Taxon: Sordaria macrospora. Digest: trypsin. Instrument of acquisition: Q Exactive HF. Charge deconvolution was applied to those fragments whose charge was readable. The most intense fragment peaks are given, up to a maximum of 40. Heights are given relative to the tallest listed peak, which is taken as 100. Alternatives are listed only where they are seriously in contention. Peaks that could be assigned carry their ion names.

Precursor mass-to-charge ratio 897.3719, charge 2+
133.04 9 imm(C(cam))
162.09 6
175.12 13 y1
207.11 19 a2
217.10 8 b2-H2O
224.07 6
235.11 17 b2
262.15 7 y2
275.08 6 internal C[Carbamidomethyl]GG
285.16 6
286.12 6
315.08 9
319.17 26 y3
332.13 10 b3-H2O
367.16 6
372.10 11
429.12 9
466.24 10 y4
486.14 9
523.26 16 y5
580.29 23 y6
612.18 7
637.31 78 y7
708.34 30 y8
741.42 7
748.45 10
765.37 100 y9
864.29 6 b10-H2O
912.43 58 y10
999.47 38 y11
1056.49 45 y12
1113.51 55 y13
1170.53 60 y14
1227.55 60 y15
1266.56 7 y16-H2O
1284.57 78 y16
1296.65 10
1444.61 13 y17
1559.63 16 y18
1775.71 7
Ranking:
1. FSS[Formyl]C[Carbamidomethyl]GGGGGSFGAGGGFGSR (confidence 90%)
Modifications: formylation on S3 and carbamidomethylation on C4 | Molecular formula: C74H104N24O27S | Monoisotopic mass: 1792.7223 Da | Error: +3.8 ppm | Intensity explained: 88% | Bonds covered: 18 of 19 | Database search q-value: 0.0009 | From protein: Keratin, type II cytoskeletal 1 (KRT1, P04264) | Residues: 46-65